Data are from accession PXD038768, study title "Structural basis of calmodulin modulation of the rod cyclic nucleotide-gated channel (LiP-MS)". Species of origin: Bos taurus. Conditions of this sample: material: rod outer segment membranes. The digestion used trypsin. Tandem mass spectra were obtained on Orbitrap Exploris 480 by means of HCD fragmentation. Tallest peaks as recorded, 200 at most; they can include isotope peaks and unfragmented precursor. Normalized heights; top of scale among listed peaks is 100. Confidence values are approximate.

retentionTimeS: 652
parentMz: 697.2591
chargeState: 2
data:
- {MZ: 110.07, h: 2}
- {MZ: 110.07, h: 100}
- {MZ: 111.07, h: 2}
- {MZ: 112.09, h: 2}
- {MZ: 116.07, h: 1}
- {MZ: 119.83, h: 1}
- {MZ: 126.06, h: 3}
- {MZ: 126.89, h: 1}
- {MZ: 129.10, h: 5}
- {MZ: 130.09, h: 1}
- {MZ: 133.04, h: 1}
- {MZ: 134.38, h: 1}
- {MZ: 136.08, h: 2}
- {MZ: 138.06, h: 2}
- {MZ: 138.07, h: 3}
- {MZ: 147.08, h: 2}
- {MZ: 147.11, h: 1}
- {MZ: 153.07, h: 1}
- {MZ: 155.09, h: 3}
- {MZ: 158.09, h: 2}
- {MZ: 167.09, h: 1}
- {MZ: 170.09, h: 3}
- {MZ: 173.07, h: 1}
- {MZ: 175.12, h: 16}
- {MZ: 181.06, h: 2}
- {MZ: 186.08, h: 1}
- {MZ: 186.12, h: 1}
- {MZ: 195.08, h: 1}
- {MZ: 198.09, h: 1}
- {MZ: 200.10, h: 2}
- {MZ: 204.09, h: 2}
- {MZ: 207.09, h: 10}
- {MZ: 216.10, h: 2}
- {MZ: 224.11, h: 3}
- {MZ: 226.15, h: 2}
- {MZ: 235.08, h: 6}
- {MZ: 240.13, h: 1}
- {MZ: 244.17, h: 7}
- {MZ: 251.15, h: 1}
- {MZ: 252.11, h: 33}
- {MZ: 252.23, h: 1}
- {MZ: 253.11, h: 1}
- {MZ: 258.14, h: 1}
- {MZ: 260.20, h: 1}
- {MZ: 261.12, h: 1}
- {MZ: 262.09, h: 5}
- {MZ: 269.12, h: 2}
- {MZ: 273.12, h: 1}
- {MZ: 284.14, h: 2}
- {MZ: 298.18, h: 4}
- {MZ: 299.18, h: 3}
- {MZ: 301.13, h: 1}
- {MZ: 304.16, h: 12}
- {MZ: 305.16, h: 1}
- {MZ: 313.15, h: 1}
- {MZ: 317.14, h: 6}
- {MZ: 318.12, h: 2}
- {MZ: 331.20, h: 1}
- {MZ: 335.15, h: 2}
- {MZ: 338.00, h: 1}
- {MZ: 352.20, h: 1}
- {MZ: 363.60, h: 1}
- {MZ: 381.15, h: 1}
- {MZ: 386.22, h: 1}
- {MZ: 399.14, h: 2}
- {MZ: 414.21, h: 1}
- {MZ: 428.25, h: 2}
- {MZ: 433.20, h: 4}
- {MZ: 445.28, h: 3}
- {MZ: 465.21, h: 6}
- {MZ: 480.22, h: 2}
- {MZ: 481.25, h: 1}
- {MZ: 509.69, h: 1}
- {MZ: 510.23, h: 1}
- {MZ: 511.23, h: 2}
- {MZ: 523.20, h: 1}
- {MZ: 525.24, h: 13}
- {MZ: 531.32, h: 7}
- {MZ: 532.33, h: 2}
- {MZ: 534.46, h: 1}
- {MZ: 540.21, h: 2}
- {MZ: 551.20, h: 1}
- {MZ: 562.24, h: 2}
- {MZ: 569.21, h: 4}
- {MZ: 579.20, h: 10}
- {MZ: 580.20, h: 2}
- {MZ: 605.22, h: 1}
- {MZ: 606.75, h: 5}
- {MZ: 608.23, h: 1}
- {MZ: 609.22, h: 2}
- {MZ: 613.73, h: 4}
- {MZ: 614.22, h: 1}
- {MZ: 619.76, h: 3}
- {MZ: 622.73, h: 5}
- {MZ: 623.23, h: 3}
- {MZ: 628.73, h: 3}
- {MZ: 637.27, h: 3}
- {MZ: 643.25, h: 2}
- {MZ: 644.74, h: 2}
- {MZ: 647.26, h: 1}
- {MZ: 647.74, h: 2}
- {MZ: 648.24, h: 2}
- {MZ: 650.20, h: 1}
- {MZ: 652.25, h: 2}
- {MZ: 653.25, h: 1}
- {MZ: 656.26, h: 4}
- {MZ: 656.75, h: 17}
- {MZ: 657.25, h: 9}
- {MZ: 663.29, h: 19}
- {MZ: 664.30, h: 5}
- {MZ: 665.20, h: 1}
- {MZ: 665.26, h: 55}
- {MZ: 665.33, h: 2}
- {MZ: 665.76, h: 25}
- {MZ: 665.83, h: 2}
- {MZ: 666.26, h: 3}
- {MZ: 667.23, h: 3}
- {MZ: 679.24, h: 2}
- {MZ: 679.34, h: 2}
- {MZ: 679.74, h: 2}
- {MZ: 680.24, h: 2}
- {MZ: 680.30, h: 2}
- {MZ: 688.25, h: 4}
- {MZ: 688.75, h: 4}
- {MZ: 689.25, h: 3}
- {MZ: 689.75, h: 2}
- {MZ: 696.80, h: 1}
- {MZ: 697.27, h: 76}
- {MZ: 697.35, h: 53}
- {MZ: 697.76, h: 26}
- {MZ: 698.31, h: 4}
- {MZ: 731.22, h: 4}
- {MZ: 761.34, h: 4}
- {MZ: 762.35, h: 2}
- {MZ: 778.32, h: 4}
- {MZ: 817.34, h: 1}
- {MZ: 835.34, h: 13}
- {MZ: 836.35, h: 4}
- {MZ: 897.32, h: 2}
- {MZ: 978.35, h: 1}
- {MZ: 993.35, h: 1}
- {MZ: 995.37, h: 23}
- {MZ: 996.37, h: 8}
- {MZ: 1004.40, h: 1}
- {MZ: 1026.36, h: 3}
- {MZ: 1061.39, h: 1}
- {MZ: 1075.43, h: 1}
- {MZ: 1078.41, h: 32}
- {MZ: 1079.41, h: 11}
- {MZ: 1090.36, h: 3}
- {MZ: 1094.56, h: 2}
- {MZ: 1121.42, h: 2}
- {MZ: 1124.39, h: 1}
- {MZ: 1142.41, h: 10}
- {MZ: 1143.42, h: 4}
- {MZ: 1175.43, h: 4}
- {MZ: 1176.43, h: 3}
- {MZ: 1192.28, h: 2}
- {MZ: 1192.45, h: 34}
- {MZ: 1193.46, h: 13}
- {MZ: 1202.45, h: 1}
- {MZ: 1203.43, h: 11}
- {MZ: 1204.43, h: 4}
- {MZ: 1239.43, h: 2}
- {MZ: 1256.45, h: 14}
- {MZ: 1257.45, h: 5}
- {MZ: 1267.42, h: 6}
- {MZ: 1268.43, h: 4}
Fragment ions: [(175.12, "y1+"), (304.16, "y2+"), (433.20, "y3+"), (562.24, "y4+"), (663.29, "y5+"), (778.32, "y6+"), (835.34, "y7+"), (995.37, "y8+"), (1142.41, "y9+"), (1256.45, "y10+"), (628.73, "y10++"), (252.11, "b2+"), (399.14, "b3+"), (731.22, "b6+"), (1090.36, "b9+"), (158.09, "y1-NH3+"), (381.15, "y6-NH3++"), (978.35, "y8-NH3+"), (1078.41, "y9-CH4SO+"), (1124.39, "y9-H2O+"), (1192.45, "y10-CH4SO+"), (1239.43, "y10-NH3+"), (235.08, "b2-NH3+"), (335.15, "b3-CH4SO+"), (667.23, "b6-CH4SO+"), (897.32, "b8-CH4SO+"), (1026.36, "b9-CH4SO+"), (224.11, "a2+"), (665.26, "precursor-CH4SO++"), (688.25, "precursor-H2O++"), (262.09, "internal-NM(+15.99)"), (110.07, "immonium H"), (112.09, "immonium R-NH3"), (133.04, "immonium C(cam)"), (111.07, "immonium H isotope"), (253.11, "b2+ isotope"), (305.16, "y2+ isotope"), (664.30, "y5+ isotope"), (665.76, "precursor-CH4SO++ isotope"), (666.26, "precursor-CH4SO++ 2nd isotope"), (688.75, "precursor-H2O++ isotope"), (689.25, "precursor-H2O++ 2nd isotope"), (689.75, "precursor-H2O++ 3rd isotope"), (836.35, "y7+ isotope"), (996.37, "y8+ isotope"), (1079.41, "y9-CH4SO+ isotope"), (1143.42, "y9+ isotope"), (1193.46, "y10-CH4SO+ isotope"), (1257.45, "y10+ isotope")]
Hits:
  HNM(+15.99)C(+57.02)GDTEEER - 99%
Mods: oxidation on M3 and carbamidomethylation on C4
Monoisotopic mass: 1392.5034 Da
Precursor error: +0.2 ppm
Matched intensity: 53%
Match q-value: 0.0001
Protein: Glutathione S-transferase (GSTM3, Q2KIV8)
Precursor neutral mass: 1392.504 Da